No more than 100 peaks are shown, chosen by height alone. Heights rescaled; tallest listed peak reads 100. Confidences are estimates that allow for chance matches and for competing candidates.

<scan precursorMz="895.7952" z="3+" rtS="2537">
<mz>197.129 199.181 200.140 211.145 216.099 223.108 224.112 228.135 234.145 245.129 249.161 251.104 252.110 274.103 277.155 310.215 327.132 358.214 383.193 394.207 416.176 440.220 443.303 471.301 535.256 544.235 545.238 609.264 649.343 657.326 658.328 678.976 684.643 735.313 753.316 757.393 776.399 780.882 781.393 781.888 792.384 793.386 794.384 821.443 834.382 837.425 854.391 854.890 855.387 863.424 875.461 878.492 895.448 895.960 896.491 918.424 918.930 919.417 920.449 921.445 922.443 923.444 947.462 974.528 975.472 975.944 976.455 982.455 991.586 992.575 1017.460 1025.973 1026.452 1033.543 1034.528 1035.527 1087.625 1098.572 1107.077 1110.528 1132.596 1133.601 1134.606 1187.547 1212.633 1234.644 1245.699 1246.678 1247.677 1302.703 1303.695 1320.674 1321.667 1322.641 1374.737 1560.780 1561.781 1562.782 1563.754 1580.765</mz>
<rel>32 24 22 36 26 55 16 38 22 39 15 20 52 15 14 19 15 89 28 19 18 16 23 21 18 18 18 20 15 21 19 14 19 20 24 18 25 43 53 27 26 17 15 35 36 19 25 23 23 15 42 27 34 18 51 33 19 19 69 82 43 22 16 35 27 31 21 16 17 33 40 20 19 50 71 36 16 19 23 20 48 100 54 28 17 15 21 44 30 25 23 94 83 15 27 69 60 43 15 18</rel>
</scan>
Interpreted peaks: 249.161 a2, 277.155 b2, 440.220 b3, 535.256 y4, 776.399 y6, 875.461 y7, 974.528 y8, 1087.625 y9, 1187.547 b9, 1302.703 y11, 1580.765 b13-H2O
Candidates:
1. YLYNYNEVQPVSQLVVQIC(+57.02)DIK: 90%
Calculated monoisotopic mass: 2684.3520 Da | Matched intensity: 8% | Bond coverage: 9 of 21 | Stretches of unproven order: Y1-L2, N4-Q9, P10-V11, S12-Q13, Q17-I18, C19-K22
Likely co-fragmented peptide: TGDAAQIVIGAGINMAMR, 2+, precursor 894.96. Ions: 274.103 b3, 416.176 b5, 544.235 b6, 657.326 b7, 792.384 y7, 863.424 y8, 920.449 y9, 1132.596 y11

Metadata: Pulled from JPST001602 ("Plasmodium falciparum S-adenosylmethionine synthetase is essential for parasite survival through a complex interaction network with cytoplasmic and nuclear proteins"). Recorded for this sample: organism: Plasmodium falciparum; strain: NF54; extract: streptavidin pull-down of biotinylated proteins; method: nanoLC-MS/MS Orbitrap Exploris 480 DDA positive mode. Proteolysis was carried out with trypsin. The method of fragmentation was HCD.